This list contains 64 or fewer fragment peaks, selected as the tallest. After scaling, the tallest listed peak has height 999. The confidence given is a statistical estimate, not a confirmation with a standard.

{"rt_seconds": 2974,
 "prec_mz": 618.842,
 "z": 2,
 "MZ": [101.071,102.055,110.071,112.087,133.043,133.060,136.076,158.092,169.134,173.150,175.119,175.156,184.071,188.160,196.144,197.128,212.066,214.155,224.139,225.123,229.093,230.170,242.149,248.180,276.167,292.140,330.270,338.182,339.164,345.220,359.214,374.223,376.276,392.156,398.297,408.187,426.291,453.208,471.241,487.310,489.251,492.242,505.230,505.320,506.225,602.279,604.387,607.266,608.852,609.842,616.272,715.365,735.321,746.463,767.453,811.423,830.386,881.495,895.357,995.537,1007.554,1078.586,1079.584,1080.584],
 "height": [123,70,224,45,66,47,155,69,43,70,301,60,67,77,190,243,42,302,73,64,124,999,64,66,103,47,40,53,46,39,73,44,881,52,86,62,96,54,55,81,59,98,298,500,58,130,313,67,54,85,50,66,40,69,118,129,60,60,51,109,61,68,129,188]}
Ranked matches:
1) QINNYVEK[TMT6plex], high, 99%
Modifications: a TMT 6/10/11-plex tag on K8 | Elemental formula: C52[13C]4H90N13[15N]O17 | Monoisotopic mass: 1235.6713 Da | Explained intensity: 52% | Bonds covered: 6 of 7
Annotation: 230.170 cleaved tag | 376.276 y1 | 505.320 y2 | 604.387 y3 | 214.155 a2 | 136.076 immonium Y | 101.071 a1 | 767.453 y4 | 995.537 y6 | 609.842 prec-H2O²⁺ | 487.310 y2-H2O | 224.139 b2-H2O | 102.055 immonium E | 225.123 b2-NH3 | 242.149 b2 | 881.495 y5 | 506.225 int(NYVE) | 453.208 b4-NH3 | 338.182 b3-H2O | 392.156 int(NNY) | 616.272 b5-NH3 | 339.164 b3-NH3

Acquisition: The sample originates from Canis lupus. Sample conditions: material: serum. Peptides were generated by digestion with trypsin. The instrument used was Q Exactive.